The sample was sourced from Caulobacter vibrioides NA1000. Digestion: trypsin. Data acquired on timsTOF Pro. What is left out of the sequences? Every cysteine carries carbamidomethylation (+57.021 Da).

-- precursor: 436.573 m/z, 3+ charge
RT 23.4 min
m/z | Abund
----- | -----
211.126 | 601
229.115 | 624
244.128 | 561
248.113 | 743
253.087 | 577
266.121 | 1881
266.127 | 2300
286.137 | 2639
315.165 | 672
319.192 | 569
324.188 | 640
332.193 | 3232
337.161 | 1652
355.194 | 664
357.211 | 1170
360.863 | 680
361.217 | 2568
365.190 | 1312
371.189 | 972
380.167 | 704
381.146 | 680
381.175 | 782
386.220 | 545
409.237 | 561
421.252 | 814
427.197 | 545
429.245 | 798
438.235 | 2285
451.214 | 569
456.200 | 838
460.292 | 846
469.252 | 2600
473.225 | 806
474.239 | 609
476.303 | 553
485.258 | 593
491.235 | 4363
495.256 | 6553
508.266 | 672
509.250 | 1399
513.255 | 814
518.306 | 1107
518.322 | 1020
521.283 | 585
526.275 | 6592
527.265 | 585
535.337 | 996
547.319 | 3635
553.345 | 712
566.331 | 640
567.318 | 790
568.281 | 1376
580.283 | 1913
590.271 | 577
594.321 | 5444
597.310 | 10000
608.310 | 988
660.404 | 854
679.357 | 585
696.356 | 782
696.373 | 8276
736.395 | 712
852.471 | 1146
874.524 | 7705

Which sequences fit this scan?
QVLDGVVAGHANK
Assignment confidence: near certain, 99%
Competing matches: none

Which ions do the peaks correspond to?
y3 332.19, y4 469.25, y5 526.28, y6 597.31, y7 696.37, y9 852.47, y11 3+ 360.86, y2-NH3 244.13, y3-NH3 315.17, y5-NH3 509.25, y6-NH3 580.28, y7-NH3 679.36, b3-NH3 324.19, b4-H2O 438.24, b5-H2O 495.26, b6-H2O 594.32, internal LDG 286.14, internal AGHA 337.16, internal GHAN 380.17